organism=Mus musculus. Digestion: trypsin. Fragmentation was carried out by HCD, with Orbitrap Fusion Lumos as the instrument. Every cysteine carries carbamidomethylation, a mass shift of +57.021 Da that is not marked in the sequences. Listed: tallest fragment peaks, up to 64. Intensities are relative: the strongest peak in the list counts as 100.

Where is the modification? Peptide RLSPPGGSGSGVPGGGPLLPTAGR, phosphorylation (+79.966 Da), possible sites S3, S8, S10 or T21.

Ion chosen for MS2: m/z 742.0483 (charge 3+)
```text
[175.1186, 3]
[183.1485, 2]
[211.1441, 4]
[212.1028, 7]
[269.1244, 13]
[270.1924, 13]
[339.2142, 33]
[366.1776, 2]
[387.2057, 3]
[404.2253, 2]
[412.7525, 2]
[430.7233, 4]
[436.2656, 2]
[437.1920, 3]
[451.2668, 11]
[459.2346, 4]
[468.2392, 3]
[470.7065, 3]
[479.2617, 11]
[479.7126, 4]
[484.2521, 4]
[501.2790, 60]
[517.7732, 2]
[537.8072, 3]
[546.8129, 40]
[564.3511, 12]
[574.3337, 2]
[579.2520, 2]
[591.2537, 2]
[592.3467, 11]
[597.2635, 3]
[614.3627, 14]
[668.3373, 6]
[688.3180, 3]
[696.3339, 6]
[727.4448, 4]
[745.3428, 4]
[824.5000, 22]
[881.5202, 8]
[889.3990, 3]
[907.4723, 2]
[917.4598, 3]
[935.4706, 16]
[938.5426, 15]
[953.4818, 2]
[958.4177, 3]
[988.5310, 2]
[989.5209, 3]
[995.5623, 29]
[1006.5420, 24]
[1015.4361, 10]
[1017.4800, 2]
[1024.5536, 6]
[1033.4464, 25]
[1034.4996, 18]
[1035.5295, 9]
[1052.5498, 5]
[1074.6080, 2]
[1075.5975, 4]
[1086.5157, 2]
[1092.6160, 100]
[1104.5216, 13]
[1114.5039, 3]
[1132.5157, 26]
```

Modification site S3, peptide RLS[Phospho]PPGGSGSGVPGGGPLLPTAGR. A modification at S3 accounts for b3 at 437.1920, b6 at 688.3180 and b7 at 745.3428, whereas one at S8 does not. The modification must be on S3, not on S10, to fit b3 at 437.1920, b7 at 745.3428 and b9 at 889.3990. Agreement with y5 at 501.2790, y12^2 at 546.8129 and y12 at 1092.6160 is found for S3 but not for T21.

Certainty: confident, 99%
Matched peaks: y1 = 175.1186; int PL-28 = 183.1485; int PL = 211.1441; int PGG = 212.1028; int PGGG = 269.1244; b2 = 270.1924; b3-98 = 339.2142; int PGGGP = 366.1776; y4 = 404.2253; y8^2 = 412.7525; b4-98 = 436.2656; b3 = 437.1920; b11-98^2 = 468.2392; int PGGGPL = 479.2617; b10-18^2 = 479.7126; y5-17 = 484.2521; y5 = 501.2790; b12-98^2 = 517.7732; y12-18^2 = 537.8072; y12^2 = 546.8129; y6 = 614.3627; b6 = 688.3180; y7 = 727.4448; b7 = 745.3428; y8 = 824.5000; y9 = 881.5202; b9 = 889.3990; b11-98 = 935.4706; y10 = 938.5426; b10-18 = 958.4177; y11 = 995.5623; b11-18 = 1015.4361; b11 = 1033.4464; y12-18 = 1074.6080; y12-17 = 1075.5975; y12 = 1092.6160; a12 = 1104.5216; b12-18 = 1114.5039; b12 = 1132.5157